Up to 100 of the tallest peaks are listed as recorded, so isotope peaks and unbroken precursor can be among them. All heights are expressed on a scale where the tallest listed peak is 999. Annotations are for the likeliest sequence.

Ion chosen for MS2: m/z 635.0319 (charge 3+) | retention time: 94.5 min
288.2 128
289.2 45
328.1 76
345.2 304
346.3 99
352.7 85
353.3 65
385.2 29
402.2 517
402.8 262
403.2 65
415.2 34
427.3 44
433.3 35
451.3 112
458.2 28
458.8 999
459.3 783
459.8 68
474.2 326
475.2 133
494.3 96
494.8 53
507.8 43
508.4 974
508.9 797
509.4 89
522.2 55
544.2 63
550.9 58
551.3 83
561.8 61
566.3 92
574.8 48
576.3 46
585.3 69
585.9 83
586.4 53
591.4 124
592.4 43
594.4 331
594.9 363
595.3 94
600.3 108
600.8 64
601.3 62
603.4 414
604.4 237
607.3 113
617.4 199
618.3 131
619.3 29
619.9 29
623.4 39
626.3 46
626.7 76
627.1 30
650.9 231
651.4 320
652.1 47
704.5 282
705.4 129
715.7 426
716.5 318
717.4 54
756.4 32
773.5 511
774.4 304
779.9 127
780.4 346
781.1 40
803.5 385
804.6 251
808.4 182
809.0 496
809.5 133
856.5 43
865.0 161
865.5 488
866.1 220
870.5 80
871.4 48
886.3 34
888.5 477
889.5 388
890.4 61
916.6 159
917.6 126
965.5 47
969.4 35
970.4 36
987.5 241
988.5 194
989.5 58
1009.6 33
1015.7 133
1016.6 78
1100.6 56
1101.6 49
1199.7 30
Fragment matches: 288.2 y2, 345.2 y3, 474.2 y4, 603.4 y5, 716.5 y6, 773.5 y7, 888.5 y8, 987.5 y9, 494.3 y9++, 1100.6 y10, 550.9 y10++, 1199.7 y11, 600.3 y11++, 433.3 b1, 591.4 b3, 704.5 b4, 352.7 b4++, 803.5 b5, 916.6 b6, 1015.7 b7, 508.4 b7++, 594.4 b9++, 650.9 b10++, 715.7 b11++, 780.4 b12++, 808.4 b13++, 865.0 b14++, 756.4 y7-NH3, 870.5 y8-H2O, 475.2 y4 13C, 592.4 b3 13C, 705.4 b4 13C, 717.4 y6 13C, 774.4 y7 13C, 804.6 b5 13C, 1016.6 b7 13C, 1101.6 y10 13C
Peptide call: [TMTpro]-QSAIVLVDGLEEGLR, probability 0.65 / [TMTpro]-QSAIVLVDGIEEGLR, probability 0.30

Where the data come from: organism=Streptomyces formicae. Sample conditions: material: whole-cell biomass; medium: SFM agar; time: 5 days growth. The protein sample was treated with trypsin for digestion. The instrument in this experiment was Orbitrap Eclipse; ions were fragmented by CID. Fragments were measured at unit resolution, so match them within 0.5 m/z.